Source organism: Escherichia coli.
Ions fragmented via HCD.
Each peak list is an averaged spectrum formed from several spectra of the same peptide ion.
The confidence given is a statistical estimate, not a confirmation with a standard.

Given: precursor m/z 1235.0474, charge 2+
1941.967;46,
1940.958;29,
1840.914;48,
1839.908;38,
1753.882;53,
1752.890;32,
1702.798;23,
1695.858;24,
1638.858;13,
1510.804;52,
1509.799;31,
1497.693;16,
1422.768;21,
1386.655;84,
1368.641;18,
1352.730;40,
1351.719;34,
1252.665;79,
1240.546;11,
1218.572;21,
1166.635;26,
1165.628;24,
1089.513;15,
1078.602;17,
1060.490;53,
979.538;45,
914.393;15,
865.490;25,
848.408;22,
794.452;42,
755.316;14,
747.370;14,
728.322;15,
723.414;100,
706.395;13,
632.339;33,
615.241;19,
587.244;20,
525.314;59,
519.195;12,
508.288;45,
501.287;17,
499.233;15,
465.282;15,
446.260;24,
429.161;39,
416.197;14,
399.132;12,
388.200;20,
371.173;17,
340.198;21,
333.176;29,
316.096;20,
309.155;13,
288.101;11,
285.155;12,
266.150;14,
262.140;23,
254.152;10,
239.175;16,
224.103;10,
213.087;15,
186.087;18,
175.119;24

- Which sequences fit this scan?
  {"GQEGM(+15.99)TFSTQPAGTPDTDWLADK": "99%"}

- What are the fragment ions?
  1386.655 y13
1060.490 y9
429.161 PDTD internal
632.339 y5
333.176 y3
446.260 y4
1702.798 y16
262.140 y2
848.408 y7
1218.572 y11
615.241 PDTDW internal
186.087 b2
1368.641 y13-H2O
1497.693 y14-NH3
728.322 PDTDWL internal
747.370 y6
519.195 b5

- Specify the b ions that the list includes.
  b2 and b5.